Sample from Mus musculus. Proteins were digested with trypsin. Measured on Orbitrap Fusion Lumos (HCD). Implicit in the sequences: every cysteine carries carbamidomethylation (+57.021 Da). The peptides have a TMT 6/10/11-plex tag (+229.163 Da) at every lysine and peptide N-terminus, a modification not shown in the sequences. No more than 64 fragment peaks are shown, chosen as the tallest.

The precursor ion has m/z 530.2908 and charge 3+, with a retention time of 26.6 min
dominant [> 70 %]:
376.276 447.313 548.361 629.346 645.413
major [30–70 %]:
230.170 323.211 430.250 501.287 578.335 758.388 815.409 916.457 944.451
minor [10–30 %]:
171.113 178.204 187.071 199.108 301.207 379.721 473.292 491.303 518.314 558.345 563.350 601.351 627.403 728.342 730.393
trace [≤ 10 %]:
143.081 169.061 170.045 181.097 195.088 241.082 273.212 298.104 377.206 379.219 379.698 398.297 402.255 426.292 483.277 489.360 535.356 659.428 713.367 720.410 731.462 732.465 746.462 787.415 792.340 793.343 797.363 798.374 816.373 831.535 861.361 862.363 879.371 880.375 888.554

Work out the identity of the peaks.
169.06 [internal EG-H2O], 171.11 [internal PT-CO], 181.10 [internal PT-H2O], 187.07 [internal EG], 199.11 [internal PT], 230.17 [intact tag], 273.21 [a1], 301.21 [b1], 323.21 [y4++], 376.28 [y1], 379.22 [y5-NH3++], 402.26 [a2], 430.25 [b2], 447.31 [y2], 473.29 [a3], 483.28 [b3-H2O], 501.29 [b3], 548.36 [y3], 601.35 [a4], 627.40 [y4-H2O], 629.35 [b4], 645.41 [y4], 730.39 [a5], 758.39 [b5], 787.42 [a6], 815.41 [b6], 916.46 [a7], 944.45 [b7]

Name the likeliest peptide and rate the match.
  AEAQEGEPTAK | firm

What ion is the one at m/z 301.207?
The ion b1 gives the peak at m/z 301.207; it corresponds to the first residue (A), charge 1+.